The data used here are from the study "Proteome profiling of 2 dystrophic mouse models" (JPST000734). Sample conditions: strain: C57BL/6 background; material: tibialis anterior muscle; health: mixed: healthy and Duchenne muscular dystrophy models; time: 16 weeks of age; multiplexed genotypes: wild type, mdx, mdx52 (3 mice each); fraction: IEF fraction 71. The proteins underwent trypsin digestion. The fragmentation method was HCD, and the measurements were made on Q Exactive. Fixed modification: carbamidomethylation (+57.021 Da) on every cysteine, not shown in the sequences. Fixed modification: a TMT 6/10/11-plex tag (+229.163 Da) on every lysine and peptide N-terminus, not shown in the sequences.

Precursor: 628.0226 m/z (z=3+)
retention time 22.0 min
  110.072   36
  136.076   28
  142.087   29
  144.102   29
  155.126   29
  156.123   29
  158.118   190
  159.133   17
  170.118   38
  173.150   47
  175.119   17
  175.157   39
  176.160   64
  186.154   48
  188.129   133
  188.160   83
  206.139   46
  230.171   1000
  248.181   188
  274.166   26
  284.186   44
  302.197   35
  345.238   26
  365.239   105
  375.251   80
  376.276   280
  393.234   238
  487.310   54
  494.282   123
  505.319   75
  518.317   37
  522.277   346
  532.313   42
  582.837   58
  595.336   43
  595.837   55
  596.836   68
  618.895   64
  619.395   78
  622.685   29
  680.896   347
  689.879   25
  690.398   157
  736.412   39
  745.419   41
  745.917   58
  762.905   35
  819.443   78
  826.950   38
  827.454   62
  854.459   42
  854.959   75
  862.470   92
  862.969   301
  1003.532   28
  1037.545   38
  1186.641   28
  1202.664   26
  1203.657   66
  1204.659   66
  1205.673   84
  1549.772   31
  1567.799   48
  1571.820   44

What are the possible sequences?
YEPSKEGQEK
Confidence: very high, 99%

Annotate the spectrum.
intact tag (230.17), y8++ (680.90), b2 (522.28), y1 (376.28), b1 (393.23), y4 (690.40), a2 (494.28), a1 (365.24), y5 (819.44), y2 (505.32), b6++ (596.84), y9++ isotope (745.92), y2-H2O (487.31), b5++ (532.31), y9++ (745.42), y9-H2O++ (736.41), imm(Y) (136.08)

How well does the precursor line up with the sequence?
That is an error of +0.4 ppm, since the calculated m/z is 628.0224.

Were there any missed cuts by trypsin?
1; cleavage was missed after K5.

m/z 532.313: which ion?
What appears at m/z 532.313 is b5++, namely the first 5 residues (YEPSK), charge 2+.